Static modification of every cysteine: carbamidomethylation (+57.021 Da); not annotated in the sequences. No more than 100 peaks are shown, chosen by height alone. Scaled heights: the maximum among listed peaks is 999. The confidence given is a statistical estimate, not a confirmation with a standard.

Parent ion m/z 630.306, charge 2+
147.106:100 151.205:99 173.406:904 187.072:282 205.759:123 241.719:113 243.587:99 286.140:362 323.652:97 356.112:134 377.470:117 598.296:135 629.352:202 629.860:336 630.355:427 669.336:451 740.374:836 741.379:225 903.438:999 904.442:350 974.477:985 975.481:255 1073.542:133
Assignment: GEVAYAAEFFR
Chance of being right: 99%
Close rivals: -
Mods: none
Formula: C59H82N14O17
Calculated mass: 1258.5982 Da
Explained intensity: 65%
Neutral mass: 1258.597 Da
Residues whose order the peaks leave open: G1-E2, E8-R11
Fragment assignments: 903.438 = y7, 974.477 = y8, 740.374 = y6, 669.336 = y5, 286.140 = b3, 904.442 = y7 iso1, 187.072 = b2, 975.481 = y8 iso1, 741.379 = y6 iso1, 598.296 = y4, 1073.542 = y9

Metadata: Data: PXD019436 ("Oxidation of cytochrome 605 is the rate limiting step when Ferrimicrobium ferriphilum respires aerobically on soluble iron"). The specimen is from Ferrimicrobium acidiphilum DSM 19497. Sample conditions: strain: DSM 19497; material: cells. Proteolysis was carried out with trypsin. The fragmentation method was HCD, and the measurements were made on Orbitrap Fusion.